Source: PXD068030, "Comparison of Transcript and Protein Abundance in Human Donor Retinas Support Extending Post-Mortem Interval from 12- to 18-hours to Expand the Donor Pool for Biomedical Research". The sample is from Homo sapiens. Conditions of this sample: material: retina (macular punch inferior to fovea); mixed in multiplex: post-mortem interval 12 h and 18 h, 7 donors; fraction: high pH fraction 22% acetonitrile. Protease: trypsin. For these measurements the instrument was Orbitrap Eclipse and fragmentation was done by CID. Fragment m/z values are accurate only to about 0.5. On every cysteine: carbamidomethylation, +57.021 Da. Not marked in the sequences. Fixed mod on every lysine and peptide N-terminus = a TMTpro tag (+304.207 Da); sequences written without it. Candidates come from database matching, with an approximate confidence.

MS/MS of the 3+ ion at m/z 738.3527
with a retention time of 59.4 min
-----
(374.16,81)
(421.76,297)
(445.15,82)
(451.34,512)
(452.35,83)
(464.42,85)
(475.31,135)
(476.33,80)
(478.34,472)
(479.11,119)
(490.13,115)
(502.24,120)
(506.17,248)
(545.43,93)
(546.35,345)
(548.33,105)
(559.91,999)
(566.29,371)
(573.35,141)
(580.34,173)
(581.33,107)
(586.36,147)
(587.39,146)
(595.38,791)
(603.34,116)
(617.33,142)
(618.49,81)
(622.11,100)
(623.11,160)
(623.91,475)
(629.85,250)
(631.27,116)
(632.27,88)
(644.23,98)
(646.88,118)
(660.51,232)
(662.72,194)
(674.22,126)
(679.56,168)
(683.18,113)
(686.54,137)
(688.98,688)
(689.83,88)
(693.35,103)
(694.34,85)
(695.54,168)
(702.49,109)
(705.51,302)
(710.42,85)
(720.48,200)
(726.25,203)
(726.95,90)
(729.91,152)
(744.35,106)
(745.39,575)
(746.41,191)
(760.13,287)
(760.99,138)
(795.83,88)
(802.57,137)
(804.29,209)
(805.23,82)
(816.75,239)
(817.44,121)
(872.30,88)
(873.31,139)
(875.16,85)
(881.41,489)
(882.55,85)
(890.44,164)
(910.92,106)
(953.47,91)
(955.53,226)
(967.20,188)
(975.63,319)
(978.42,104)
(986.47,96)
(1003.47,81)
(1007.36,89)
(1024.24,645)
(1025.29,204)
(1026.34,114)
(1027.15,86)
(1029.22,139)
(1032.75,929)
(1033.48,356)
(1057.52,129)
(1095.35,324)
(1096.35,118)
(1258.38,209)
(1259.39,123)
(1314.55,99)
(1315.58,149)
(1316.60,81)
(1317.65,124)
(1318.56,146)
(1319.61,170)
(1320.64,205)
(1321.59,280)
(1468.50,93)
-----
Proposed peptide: GIAAQPLYAGYCNHENM
Confidence: 0.99
PTMs: only the fixed ones; Chemical formula: C90[13C]7H146N24[15N]2O29S2; Theoretical neutral mass: 2212.0366 Da; Mass error: -0.1 ppm; Intensity explained: 43%; Bond coverage: 13 of 16; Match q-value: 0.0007; Species: Homo sapiens; Measured neutral mass: 2212.036 Da
Labelled peaks:
mz,ion
644.23,y5
804.29,y6
967.20,y7
1024.24,y8
1095.35,y9
548.33,y9^2+
1258.38,y10
629.85,y10^2+
1468.50,y12
475.31,b2
546.35,b3
617.33,b4
745.39,b5
955.53,b7
478.34,b7^2+
559.91,b8^2+
595.38,b9^2+
623.91,b10^2+
705.51,b11^2+
910.92,b14^2+
975.63,b15^2+
1032.75,b16^2+
746.41,b5 13C
805.23,y6 13C
1025.29,y8 13C
1096.35,y9 13C
1259.39,y10 13C